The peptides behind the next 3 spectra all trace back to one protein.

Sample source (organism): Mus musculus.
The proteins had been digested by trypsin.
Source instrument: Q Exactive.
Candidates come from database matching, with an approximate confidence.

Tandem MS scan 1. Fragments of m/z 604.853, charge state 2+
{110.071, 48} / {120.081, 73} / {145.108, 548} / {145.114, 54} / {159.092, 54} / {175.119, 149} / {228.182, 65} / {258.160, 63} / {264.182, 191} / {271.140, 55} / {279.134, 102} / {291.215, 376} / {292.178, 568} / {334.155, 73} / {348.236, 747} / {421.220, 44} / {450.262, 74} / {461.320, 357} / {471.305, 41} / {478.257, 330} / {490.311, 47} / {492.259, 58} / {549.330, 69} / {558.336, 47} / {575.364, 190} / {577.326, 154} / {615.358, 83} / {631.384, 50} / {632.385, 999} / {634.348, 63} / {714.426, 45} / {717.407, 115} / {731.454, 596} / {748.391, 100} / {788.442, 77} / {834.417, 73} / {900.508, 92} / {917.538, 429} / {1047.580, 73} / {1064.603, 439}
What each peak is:
* 291.215 = y1 +K[+144.1021]
* 348.236 = y2 +G
* 461.320 = y3 +L
* 575.364 = y4 +N
* 632.385 = y5 +G
* 731.454 = y6 +V
* 917.538 = y7 +W
* 292.178 = b1 +[+144.1021]-F
* 478.257 = b2 +W
* 577.326 = b3 +V
* 634.348 = b4 +G
* 748.391 = b5 +N
* 558.336 = y4-NH3
* 615.358 = y5-NH3
* 714.426 = y6-NH3
* 900.508 = y7-NH3
* 264.182 = a1
* 450.262 = a2
* 549.330 = a3
* 271.140 = internal-VGN
* 120.081 = imm F
* 159.092 = imm W
* 145.108 = tag ion
Best match: [+144.1021]-FWVGNLGK[+144.1021]
Probability: 99%

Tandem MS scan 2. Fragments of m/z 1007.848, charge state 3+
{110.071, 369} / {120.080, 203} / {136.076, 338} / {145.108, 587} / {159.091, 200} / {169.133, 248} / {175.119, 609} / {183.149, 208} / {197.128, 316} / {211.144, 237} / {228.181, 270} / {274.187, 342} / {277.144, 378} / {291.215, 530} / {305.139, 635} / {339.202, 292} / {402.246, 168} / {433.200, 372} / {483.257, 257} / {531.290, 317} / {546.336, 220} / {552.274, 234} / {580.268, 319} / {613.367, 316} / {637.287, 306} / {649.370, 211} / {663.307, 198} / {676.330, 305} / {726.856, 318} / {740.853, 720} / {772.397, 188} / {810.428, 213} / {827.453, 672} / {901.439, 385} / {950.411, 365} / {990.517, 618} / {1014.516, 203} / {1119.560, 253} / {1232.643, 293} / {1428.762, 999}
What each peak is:
* 175.119 = y1 +R
* 827.453 = y6
* 990.517 = y7 +Y
* 1119.560 = y8 +E
* 1232.643 = y9 +L
* 1428.762 = y11 +PV
* 305.139 = b1 +[+144.1021]-C[+57.0215]
* 433.200 = b2 +Q
* 580.268 = b3 +F
* 637.287 = b4 +G
* 950.411 = b7 +PTD
* 676.330 = b9^2 +K[+144.1021]E
* 740.853 = b10^2 +E
* 810.428 = y6-NH3
* 277.144 = a1
* 552.274 = a3
* 169.133 = internal-PV-CO
* 183.149 = internal-IP-CO
* 197.128 = internal-PV
* 211.144 = internal-IP
* 339.202 = internal-PLQ
* 402.246 = internal-K[+144.1021]E
* 531.290 = internal-K[+144.1021]EE
* 120.080 = imm F
* 136.076 = imm Y
* 159.091 = imm W
* 145.108 = tag ion
Best match: [+144.1021]-C[+57.0215]QFGPTDK[+144.1021]EEIPVLEYPLQQWR
Probability: 99%

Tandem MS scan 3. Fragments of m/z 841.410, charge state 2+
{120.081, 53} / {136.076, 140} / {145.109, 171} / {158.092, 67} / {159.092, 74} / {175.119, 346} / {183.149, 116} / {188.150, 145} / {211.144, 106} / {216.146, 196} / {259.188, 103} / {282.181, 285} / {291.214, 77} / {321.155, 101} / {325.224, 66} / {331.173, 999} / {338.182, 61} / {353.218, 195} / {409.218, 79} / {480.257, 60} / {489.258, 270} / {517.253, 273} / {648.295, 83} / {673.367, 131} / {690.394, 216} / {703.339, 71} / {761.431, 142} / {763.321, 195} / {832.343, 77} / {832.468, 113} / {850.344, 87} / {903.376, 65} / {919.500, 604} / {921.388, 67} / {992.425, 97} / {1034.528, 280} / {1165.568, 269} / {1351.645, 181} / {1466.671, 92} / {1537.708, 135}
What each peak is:
* 175.119 = y1 +R
* 338.182 = y2 +Y
* 409.218 = y3 +A
* 480.257 = y4 +A
* 690.394 = y6 +PL
* 761.431 = y7 +A
* 832.468 = y8 +A
* 919.500 = y9 +S
* 1034.528 = y10 +D
* 1165.568 = y11 +M
* 1351.645 = y12 +W
* 1466.671 = y13 +D
* 216.146 = b1 +[+144.1021]-A
* 331.173 = b2 +D
* 517.253 = b3 +W
* 648.295 = b4 +M
* 763.321 = b5 +D
* 921.388 = b7 +SA
* 992.425 = b8 +A
* 158.092 = y1-NH3
* 321.155 = y2-NH3
* 673.367 = y6-NH3
* 832.343 = b6-H2O
* 903.376 = b7-H2O
* 188.150 = a1
* 489.258 = a3
* 183.149 = internal-PL-CO
* 211.144 = internal-PL
* 282.181 = internal-APL
* 353.218 = internal-AAPL
* 136.076 = imm Y
* 159.092 = imm W
* 145.109 = tag ion
Best match: [+144.1021]-ADWMDSAAPLAAYR
Probability: 99%

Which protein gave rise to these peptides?
Peroxisomal acyl-coenzyme A oxidase 3 (Acox3, Q9EPL9).

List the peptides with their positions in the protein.
FWVGNLGK (195-202), CQFGPTDKEEIPVLEYPLQQWR (334-355), ADWMDSAAPLAAYR (506-519).

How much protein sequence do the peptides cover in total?
44 out of 700 residues (6%).